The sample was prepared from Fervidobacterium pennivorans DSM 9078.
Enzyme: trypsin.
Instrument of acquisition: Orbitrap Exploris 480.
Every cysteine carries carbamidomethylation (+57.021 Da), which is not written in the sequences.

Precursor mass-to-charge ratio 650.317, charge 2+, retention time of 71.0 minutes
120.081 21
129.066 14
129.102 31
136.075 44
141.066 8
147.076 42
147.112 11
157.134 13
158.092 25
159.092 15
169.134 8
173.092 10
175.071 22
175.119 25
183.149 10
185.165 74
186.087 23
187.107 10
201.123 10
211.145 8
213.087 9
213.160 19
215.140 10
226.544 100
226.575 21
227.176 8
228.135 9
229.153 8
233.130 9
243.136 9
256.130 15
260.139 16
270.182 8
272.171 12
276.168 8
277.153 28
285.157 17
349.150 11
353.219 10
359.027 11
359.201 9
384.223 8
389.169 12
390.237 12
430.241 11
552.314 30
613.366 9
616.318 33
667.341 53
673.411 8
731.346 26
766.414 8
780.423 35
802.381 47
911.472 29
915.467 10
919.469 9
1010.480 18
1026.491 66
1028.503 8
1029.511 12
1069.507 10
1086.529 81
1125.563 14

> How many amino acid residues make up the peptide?
11 residues.

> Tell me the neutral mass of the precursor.
Evaluating 2 × (m/z − 1.00728) gives 1298.619 Da.

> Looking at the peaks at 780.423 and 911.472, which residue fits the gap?
For a gap of 131.049, the match is methionine (M), with residue mass 131.040.

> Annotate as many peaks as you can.
1026.491 [y8], 667.341 [y5], 136.075 [Y immonium], 147.076 [a2], 780.423 [y6], 552.314 [y4], 911.472 [y7], 175.119 [y1], 158.092 [y1-17], 175.071 [b2], 256.130 [b3-18], 1125.563 [y9], 389.169 [b4], 276.168 [y2]

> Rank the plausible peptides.
SSVDMIDLYTR
Chance of being right: 99%
Likely interfering peptide: VIGNLADWASPR (2+, m/z 649.85): 213.160 [b2], 270.182 [b3], 272.171 [y2], 384.223 [b4], 430.241 [y4], 616.318 [y5], 731.346 [y6], 802.381 [y7], 915.467 [y8], 1029.511 [y9], 1086.529 [y10]